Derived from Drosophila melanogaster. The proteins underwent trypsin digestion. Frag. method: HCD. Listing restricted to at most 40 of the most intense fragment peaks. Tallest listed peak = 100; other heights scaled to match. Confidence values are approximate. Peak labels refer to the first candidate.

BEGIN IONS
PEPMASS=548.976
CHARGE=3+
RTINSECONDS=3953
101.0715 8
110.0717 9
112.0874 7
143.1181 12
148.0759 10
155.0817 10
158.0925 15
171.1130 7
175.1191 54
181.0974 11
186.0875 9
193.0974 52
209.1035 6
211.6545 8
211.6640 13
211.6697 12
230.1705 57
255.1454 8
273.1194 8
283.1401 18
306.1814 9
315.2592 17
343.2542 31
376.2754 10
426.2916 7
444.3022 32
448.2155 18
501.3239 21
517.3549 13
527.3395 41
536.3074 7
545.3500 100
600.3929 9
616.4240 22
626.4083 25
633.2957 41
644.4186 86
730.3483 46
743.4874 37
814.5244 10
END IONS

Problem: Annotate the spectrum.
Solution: 175.1191 y1+, 448.2155 y4+, 633.2957 y6+, 730.3483 y7+, 343.2542 b1+, 444.3022 b2+, 545.3500 b3+, 644.4186 b4+, 743.4874 b5+, 814.5244 b6+, 158.0925 y1-NH3+, 273.1194 y2-NH3+, 426.2916 b2-H2O+, 527.3395 b3-H2O+, 626.4083 b4-H2O+, 315.2592 a1+, 517.3549 a3+, 616.4240 a4+, 143.1181 internal VA-CO, 155.0817 internal PG, 171.1130 internal VA, 186.0875 internal GQ, 283.1401 internal PGQ, 101.0715 imm. Q, 112.0874 imm. R-NH3, 230.1705 whole tag

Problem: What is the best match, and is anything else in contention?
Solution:
#1 (tmt)-ITTVVATPGQGTDR (99%)

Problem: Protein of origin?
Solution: Protein kinase shaggy (sgg, P18431), residues 35 to 48; the same sequence is also encoded elsewhere (other genes: 2).